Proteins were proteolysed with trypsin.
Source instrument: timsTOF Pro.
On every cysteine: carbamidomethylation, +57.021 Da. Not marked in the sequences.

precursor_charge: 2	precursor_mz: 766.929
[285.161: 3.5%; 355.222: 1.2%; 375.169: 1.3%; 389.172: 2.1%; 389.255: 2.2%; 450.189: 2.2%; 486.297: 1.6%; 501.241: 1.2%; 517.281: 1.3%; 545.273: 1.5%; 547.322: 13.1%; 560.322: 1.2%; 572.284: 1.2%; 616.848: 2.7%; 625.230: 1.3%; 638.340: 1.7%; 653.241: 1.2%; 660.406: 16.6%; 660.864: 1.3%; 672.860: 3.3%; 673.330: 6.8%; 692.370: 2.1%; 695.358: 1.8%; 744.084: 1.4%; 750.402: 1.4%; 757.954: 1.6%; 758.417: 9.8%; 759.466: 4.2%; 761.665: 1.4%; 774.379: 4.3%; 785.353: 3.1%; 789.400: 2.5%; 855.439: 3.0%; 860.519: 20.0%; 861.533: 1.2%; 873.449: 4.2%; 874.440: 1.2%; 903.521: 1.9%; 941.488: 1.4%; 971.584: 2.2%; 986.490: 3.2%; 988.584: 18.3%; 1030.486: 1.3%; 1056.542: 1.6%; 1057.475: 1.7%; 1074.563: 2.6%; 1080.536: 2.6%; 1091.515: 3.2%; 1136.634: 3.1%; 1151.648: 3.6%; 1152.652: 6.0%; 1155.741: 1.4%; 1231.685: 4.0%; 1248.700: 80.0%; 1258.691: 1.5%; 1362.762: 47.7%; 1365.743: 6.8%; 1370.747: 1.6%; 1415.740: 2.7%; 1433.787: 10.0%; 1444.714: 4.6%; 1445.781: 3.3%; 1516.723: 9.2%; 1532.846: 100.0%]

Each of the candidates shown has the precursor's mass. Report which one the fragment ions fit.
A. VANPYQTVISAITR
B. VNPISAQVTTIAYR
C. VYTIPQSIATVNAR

A, i.e. VANPYQTVISAITR.

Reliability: 99%
Fragment annotation:
389.255: y3+
547.322: y5+
660.406: y6+
759.466: y7+
860.519: y8+
988.584: y9+
1151.648: y10+
1248.700: y11+
1362.762: y12+
1433.787: y13+
285.161: b3+
545.273: b5+
673.330: b6+
774.379: b7+
873.449: b8+
1231.685: y11-NH3+
672.860: y12-H2O++
855.439: b8-H2O+
1056.542: b10-NH3+
517.281: a5+
758.417: prec-NH3++
1532.846: prec+
375.169: internal-NPY